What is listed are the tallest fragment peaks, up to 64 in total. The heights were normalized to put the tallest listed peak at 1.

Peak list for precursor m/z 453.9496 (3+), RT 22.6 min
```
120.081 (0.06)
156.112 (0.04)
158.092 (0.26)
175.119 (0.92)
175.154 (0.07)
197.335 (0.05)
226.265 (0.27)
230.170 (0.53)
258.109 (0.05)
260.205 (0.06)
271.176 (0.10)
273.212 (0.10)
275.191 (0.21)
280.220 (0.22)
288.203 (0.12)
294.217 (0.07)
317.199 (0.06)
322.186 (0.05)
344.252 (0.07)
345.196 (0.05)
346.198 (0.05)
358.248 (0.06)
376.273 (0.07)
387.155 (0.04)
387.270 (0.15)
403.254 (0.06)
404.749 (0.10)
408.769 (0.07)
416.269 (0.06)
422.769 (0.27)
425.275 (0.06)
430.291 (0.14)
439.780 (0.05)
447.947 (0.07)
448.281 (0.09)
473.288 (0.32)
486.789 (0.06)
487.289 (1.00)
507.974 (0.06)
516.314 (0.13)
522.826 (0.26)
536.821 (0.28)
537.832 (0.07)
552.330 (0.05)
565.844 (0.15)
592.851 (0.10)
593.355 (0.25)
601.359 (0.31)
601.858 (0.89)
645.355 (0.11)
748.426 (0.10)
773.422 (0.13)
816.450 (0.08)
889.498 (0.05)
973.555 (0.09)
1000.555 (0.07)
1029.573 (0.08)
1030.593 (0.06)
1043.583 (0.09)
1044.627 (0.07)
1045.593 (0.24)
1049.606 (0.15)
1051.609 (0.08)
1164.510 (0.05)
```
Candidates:
* [TMT6plex]-K[TMT6plex]QEEVLR | very strong
Modified residues: a TMT 6/10/11-plex tag on the N-terminus and a TMT 6/10/11-plex tag on K1
Formula: C54[13C]8H108N14[15N]2O17
Theoretical neutral mass: 1358.8287 Da
Share of listed intensity explained: 47%
Bonds covered: 6 of 6
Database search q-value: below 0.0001
Protein match: Endoribonuclease Dicer (DICER1, Q9UPY3)
Location: 500-506
Order not shown by the fragments: none
Explained peaks: 158.092 is y1-NH3 | 175.119 is y1 | 230.170 is intact tag | 258.109 is int QE | 271.176 is y2-NH3 | 288.203 is y2 | 294.217 is b1++ | 358.248 is b2++ | 387.270 is y3 | 422.769 is b3++ | 447.947 is prec-H2O+++ | 448.281 is prec-NH3+++ | 487.289 is b4++ | 516.314 is y4 | 536.821 is b5++ | 593.355 is b6++ | 645.355 is y5 | 773.422 is y6 | 973.555 is b4

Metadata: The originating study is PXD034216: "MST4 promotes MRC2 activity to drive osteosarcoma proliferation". Organism: Homo sapiens. The sample: strain: SaOS-2; material: osteosarcoma cells; tmt mix: MST4 overexpression and empty vector control, three replicates each. enzyme=trypsin. The mass spectrometer used was Orbitrap Fusion, with HCD as the fragmentation method.